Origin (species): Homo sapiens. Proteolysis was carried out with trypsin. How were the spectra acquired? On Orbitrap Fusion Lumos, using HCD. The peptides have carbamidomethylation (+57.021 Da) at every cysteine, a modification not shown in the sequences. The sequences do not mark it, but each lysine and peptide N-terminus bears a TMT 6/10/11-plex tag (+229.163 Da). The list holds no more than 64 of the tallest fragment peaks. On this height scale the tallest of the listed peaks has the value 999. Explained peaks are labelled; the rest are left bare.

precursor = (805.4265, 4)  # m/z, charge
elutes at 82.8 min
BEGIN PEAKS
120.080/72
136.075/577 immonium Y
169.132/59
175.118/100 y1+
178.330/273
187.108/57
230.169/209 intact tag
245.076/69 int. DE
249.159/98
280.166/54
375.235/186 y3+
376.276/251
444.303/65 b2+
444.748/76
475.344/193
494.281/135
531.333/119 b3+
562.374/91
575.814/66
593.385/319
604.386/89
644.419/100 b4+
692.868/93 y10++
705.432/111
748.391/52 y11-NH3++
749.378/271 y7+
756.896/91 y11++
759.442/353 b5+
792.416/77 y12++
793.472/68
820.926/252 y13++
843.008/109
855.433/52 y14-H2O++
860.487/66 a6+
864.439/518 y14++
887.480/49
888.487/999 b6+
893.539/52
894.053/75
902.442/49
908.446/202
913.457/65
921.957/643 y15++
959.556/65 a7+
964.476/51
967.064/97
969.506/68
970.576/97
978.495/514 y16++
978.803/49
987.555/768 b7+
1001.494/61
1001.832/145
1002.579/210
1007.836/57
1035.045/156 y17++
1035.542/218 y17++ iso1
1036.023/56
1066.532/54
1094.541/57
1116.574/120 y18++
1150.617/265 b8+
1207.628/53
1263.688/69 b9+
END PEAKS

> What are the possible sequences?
{"TLSLDEVYLIDSGAQYKDGTTDVTR": "near certain"}

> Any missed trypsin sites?
The sequence shows 1: after K17.

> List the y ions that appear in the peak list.
y1, y3, y7, y10, y11, y12, y13, y14, y15, y16, y17 and y18.

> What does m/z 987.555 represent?
That peak, m/z 987.555, is b7+: the first 7 residues (TLSLDEV), charge 1+.